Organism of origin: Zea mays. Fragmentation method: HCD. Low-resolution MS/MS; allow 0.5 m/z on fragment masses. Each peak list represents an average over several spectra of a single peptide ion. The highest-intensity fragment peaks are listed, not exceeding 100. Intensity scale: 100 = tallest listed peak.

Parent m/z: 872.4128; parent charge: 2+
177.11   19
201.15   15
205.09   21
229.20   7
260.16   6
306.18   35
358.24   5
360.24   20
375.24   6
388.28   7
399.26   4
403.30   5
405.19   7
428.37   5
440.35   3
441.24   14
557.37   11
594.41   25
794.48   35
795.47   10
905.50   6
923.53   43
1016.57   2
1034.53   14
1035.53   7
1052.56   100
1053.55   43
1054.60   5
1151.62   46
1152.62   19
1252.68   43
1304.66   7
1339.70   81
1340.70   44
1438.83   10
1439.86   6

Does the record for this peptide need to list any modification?
No modifications to list.

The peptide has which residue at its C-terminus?
R, that is, arginine.

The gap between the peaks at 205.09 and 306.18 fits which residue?
Spacing 101.09 -> threonine (T), residue mass 101.05.

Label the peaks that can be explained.
360.24 y3+, 594.41 y5+, 794.48 y7+, 923.53 y8+, 1052.56 y9+, 1151.62 y10+, 1252.68 y11+, 1339.70 y12+, 1438.83 y13+, 205.09 b2+, 306.18 b3+, 405.19 b4+, 229.20 y2-NH3+, 905.50 y8-H2O+, 1034.53 y9-H2O+, 388.28 b4-NH3+, 177.11 a2+, 795.47 y7+ isotope, 1053.55 y9+ isotope, 1152.62 y10+ isotope, 1340.70 y12+ isotope, 1439.86 y13+ isotope

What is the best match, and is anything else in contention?
#1 GFTVSTVEEEAAYNAR, probability 99%

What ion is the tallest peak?
Ion: y9+. m/z: 1052.56. Corresponds to the last 9 residues (EEEAAYNAR), charge 1+.

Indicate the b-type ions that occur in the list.
b2, b3 and b4.